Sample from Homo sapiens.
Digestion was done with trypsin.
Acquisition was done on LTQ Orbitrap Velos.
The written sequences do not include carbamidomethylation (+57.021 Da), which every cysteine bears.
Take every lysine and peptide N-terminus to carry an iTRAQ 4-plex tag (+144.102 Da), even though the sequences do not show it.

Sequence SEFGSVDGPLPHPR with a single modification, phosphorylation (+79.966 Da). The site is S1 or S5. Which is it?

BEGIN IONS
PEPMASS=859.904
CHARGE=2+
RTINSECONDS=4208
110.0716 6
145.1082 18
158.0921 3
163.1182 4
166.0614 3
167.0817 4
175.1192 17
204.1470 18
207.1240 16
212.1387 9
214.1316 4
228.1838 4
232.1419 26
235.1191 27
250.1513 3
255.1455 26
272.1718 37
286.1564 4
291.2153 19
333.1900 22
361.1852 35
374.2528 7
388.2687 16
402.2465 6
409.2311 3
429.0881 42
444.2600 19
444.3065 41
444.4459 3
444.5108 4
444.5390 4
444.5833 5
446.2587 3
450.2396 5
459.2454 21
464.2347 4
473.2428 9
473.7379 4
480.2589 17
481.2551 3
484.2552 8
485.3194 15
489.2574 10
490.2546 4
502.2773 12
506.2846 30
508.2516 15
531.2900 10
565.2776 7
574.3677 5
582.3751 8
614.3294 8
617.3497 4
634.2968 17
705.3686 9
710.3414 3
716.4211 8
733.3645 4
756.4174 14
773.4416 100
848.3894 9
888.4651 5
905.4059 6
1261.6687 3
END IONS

It is S5, and not S1, that fits b1 at 232.1419, b2 at 361.1852 and b3 at 508.2516. Site: S5. Peptide: SEFGS[Phospho]VDGPLPHPR.

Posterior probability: 0.99
Ions assigned: 175.12: y1 +R, 272.17: y2 +P, 409.23: y3 +H, 506.28: y4 +P, 716.42: y6 +PL, 773.44: y7 +G, 888.47: y8 +D, 232.14: b1 +S, 361.19: b2 +E, 508.25: b3 +F, 565.28: b4 +G, 158.09: y1-17, 255.15: y2-17, 489.26: y4-17, 756.42: y7-17, 634.30: b5-98, 733.36: b6-98, 848.39: b7-98, 905.41: b8-98, 204.15: a1, 333.19: a2, 480.26: a3, 207.12: internal PH-28, 235.12: internal PH, 110.07: immonium H, 145.11: intact tag, 481.26: a3 13C, 490.25: y4-17 13C